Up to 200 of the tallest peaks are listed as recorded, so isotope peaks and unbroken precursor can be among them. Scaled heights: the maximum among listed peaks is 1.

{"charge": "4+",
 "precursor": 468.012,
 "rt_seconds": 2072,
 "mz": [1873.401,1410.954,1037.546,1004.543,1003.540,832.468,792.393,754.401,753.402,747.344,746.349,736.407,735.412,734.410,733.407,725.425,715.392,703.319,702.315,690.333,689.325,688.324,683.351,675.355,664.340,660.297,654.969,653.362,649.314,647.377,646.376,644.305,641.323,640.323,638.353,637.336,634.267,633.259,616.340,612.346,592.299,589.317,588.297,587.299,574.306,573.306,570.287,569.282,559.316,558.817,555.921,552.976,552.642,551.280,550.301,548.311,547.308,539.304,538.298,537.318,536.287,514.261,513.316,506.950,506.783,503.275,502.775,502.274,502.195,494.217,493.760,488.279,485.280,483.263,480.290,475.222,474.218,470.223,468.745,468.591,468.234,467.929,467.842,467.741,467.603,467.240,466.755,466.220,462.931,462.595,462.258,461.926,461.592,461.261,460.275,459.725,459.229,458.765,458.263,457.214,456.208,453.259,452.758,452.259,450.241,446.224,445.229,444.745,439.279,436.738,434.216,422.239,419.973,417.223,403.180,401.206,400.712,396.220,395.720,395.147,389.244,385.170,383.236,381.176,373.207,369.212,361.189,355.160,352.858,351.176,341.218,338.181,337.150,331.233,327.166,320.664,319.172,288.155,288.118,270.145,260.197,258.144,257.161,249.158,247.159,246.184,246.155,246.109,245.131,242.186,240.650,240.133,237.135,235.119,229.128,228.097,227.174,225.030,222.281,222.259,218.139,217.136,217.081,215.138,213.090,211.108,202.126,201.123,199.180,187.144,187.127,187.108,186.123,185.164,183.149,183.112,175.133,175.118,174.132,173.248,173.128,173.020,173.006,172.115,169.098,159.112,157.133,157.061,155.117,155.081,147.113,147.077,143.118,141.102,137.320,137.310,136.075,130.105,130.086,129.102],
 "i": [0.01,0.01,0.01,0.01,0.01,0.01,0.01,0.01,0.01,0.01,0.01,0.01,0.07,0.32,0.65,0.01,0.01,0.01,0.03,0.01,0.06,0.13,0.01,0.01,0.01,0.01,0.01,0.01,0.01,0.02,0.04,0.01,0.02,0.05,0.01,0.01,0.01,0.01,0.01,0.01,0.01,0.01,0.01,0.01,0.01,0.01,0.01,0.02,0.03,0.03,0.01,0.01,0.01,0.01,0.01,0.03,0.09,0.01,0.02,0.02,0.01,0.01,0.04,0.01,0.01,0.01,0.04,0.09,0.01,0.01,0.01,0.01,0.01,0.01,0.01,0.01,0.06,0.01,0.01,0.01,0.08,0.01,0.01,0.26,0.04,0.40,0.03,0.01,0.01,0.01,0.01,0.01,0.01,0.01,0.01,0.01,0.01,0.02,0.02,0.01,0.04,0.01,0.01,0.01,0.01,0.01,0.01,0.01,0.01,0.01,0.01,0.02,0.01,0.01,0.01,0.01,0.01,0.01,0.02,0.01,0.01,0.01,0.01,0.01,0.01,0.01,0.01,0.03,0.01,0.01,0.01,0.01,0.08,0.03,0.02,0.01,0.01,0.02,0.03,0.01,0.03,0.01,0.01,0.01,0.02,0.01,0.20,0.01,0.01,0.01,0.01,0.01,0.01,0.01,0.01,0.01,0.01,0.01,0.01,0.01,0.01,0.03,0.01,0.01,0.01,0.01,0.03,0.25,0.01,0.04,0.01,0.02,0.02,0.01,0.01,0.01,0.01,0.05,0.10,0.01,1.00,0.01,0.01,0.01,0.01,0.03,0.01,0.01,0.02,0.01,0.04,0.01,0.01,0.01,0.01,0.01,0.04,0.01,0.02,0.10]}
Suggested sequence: NVHQRPTVALLCGPHVK
Confidence: good
Modifications: none
Calculated monoisotopic mass: 1868.0203 Da
Matched intensity: 10%
Bonds covered: 11 of 16
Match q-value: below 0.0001
Protein match: Enhancer of mRNA-decapping protein 3 (EDC3, Q96F86)
Species: Homo sapiens
Assigned peaks: y1-H2O 129.102, y1-NH3 130.086, y1-H2O M+1 130.105, y1 147.113, a2 186.123, a2 M+1 187.127, y4 2+ 240.650, y2 246.184, y6 2+ 320.664, b3 351.176, y3 383.236, b7 2+ 417.223, y4 480.290, b9-NH3 2+ 493.760, b9 2+ 502.274, b9 2+ M+1 502.775, b9 2+ M+2 503.275, y14 3+ 506.950, y5 537.318, b10-NH3 2+ 550.301, y15 3+ 552.642, y15 3+ M+1 552.976, b10 2+ 558.817, b10 2+ M+1 559.316, y6 640.323, y6 M+1 641.323, y7 753.402, y7 M+1 754.401, b9 1003.540, b9 M+1 1004.543
Apparently also in the isolation window: INREVLHSYLR [z=3] - y1 175.118, y4 538.298, b5 612.346, y5 675.355, b6 725.425

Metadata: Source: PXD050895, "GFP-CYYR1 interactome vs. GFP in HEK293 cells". Sample species: Homo sapiens. GFP-Trap pull-down from transfected HEK293 lysates, on-bead trypsin/LysC digestion, C18 StageTip desalting; nanoLC (50 cm C18, 91 min gradient) on Q Exactive HF-X, data-dependent top-20 HCD, label-free quantification. Sample details: strain: HEK293; material: cell lysate; extract: GFP-Trap affinity pull-down. The protease here was trypsin. Instrument: Q Exactive HF-X (fragmentation by HCD).